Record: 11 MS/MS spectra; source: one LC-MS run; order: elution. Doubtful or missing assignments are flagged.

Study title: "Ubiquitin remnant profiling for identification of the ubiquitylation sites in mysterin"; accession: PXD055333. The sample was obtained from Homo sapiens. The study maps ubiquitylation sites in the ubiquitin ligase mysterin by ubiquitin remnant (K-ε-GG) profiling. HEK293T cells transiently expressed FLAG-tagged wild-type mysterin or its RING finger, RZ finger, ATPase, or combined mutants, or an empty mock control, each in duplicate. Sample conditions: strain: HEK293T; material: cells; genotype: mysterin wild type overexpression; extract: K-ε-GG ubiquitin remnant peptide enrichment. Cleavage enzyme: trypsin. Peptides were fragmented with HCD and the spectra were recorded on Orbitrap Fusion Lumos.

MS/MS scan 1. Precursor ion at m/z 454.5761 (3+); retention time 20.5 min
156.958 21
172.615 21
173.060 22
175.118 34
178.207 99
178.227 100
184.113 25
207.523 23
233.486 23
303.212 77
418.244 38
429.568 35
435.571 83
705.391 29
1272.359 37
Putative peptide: EREK[GG]SSLDKR, 90%
Precursor error: +0.4 ppm | Intensity explained: 27% | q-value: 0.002 | Species: Homo sapiens
Annotated peaks: {"y1": 175.118, "y2": 303.212, "y3": 418.244, "y6": 705.391}

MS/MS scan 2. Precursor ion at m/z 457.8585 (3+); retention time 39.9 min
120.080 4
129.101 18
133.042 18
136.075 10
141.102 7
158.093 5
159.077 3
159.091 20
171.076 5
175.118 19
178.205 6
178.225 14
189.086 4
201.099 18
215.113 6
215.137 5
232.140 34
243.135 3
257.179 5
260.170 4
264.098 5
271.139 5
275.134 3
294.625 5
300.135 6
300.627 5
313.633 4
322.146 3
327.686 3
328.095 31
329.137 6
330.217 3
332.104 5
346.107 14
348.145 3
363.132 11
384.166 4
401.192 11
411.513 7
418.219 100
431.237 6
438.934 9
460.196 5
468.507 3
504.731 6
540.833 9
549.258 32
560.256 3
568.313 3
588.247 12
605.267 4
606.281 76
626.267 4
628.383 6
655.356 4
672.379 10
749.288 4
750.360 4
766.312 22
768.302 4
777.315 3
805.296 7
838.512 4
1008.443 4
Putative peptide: ESM[Oxidation]K[GG]C[Carbamidomethyl]GMWGR, 99%
Precursor error: +0.5 ppm | Intensity explained: 62% | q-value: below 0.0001 | Species: Homo sapiens
Annotated peaks: {"Imm-C(cam)": 133.042, "y1-NH3": 158.093, "Imm-W": 159.091, "y1": 175.118, "a2": 189.086, "y3-NH3++": 201.099, "y2-NH3": 215.113, "y2": 232.140, "y4++": 275.134, "b4-H2O++": 294.625, "b3-H2O": 346.107, "y3-NH3": 401.192, "y3": 418.219, "internal K[GG]C[Carbamidomethyl]G": 460.196, "y7++": 504.731, "y4": 549.258, "b4-H2O": 588.247, "y5": 606.281, "y6-NH3": 749.288, "y6": 766.312, "b6-H2O": 805.296, "y7": 1008.443}

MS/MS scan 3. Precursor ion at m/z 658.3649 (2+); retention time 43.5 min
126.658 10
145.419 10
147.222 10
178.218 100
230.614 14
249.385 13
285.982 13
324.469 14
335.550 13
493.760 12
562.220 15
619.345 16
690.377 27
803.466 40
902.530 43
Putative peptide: LNADVLK[GG]TAEK, 80%; alternatively LNADVLKTAEK[GG], 10%
The fragments leave the site open.
Species: Homo sapiens
Annotated peaks (first sequence): {"y5": 690.377, "y6": 803.466, "y7": 902.530}

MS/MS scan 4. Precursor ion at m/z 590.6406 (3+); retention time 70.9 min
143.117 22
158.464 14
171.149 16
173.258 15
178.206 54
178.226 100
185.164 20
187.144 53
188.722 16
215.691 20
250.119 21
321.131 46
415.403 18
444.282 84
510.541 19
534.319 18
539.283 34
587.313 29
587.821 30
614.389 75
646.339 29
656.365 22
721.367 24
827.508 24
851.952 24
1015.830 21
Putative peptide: FYK[GG]MMQGGVGIPSIK, 60%
Annotated peaks: {"y4": 444.282, "y6": 614.389, "y9": 827.508}

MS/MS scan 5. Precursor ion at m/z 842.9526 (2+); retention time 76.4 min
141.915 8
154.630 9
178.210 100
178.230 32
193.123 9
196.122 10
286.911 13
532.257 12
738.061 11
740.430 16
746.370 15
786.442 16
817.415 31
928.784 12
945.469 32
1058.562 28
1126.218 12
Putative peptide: GLVDK[GG]LQALTGNEGR, 90%
Precursor error: +0.1 ppm | Intensity explained: 37% | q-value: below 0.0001 | Species: Homo sapiens
Annotated peaks: {"y5": 532.257, "b6": 740.430, "y7": 746.370, "y8": 817.415, "y9": 945.469, "y10": 1058.562}

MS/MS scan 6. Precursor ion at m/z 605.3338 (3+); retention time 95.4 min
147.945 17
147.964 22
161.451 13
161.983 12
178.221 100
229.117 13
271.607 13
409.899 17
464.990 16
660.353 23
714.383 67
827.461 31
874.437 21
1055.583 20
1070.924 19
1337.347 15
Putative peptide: K[GG]AAQFVDLLGYFSLK, 90%
Precursor error: +1.2 ppm | Intensity explained: 39% | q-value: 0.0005 | Species: Homo sapiens
Annotated peaks: {"b5": 660.353, "y6": 714.383, "y7": 827.461, "b7": 874.437, "y9": 1055.583}

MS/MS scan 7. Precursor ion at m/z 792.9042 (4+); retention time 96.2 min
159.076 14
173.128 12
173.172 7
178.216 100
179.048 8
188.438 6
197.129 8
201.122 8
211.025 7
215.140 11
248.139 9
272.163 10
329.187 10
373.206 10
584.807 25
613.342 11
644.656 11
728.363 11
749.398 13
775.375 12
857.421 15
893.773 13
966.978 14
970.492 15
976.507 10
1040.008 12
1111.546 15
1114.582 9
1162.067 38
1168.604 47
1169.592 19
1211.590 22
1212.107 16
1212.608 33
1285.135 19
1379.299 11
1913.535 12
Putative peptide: SALTVQFVTGSFIEK[GG]YDPTIEDFYRK, 90%
Precursor error: +1.9 ppm | Intensity explained: 54% | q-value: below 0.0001 | Species: Homo sapiens
Annotated peaks: {"b2": 159.076, "internal TV-CO": 173.128, "internal LT-H2O": 197.129, "internal TV": 201.122, "internal LT": 215.140, "b3": 272.163, "b4": 373.206, "y9++": 584.807, "y4": 613.342, "y5": 728.363, "y6": 857.421, "y7": 970.492, "y17++": 1111.546, "y18++": 1162.067, "y9": 1168.604, "y19++": 1211.590, "b21-H2O++": 1212.107, "b21-NH3++": 1212.608, "y20++": 1285.135}

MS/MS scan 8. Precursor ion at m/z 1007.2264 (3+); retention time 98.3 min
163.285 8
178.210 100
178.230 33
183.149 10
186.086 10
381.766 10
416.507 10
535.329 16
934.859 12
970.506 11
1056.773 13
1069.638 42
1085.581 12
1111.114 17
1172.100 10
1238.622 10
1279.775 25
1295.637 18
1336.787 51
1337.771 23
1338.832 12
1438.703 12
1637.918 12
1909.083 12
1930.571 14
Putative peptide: IVSWSQVGVEPSIMGIGPIPAIK[GG]QAVTK, 35%; alternatively IVSWSQVGVEPSIMGIGPIPAIKQAVTK[GG], 25%
The fragments leave the site open.
Annotated peaks (first sequence): {"y9++": 535.329, "y9": 1069.638, "b10": 1085.581, "y11": 1279.775, "y12": 1336.787, "y15": 1637.918}

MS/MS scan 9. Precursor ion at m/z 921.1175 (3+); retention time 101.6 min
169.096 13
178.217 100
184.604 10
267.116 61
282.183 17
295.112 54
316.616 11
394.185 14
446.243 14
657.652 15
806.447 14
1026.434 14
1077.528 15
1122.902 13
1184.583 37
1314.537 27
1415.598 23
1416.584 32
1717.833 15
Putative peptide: MYVPALIFGQLLTSSNYDDDEK[GG]K, 55%
Annotated peaks: {"internal PA": 169.096, "a2": 267.116, "internal PAL": 282.183, "b2": 295.112, "b3": 394.185, "y7": 1026.434, "y20++": 1184.583, "y10": 1314.537, "y11": 1415.598}

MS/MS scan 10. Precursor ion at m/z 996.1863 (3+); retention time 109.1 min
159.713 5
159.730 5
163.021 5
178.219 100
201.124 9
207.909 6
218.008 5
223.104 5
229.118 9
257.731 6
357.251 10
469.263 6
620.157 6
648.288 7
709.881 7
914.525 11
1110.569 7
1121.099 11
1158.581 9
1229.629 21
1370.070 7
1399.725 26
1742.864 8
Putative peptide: DLQQYVSVVVLDEVGLAEDSPK[GG]MPLK, 90%
Precursor error: +0.1 ppm | Intensity explained: 35% | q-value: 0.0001 | Species: Homo sapiens
Annotated peaks: {"a2": 201.124, "b2": 229.118, "y3": 357.251, "y7": 914.525, "y9": 1158.581, "y10": 1229.629, "y12": 1399.725, "y15": 1742.864}

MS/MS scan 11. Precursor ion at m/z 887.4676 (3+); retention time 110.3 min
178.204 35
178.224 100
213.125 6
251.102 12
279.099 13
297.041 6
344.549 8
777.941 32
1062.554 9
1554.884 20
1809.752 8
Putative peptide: DYVLDC[Carbamidomethyl]NILPPLLQLFSK[GG]QNR, 60%
Annotated peaks: {"a2": 251.102, "b2": 279.099, "y12++": 777.941, "y12": 1554.884}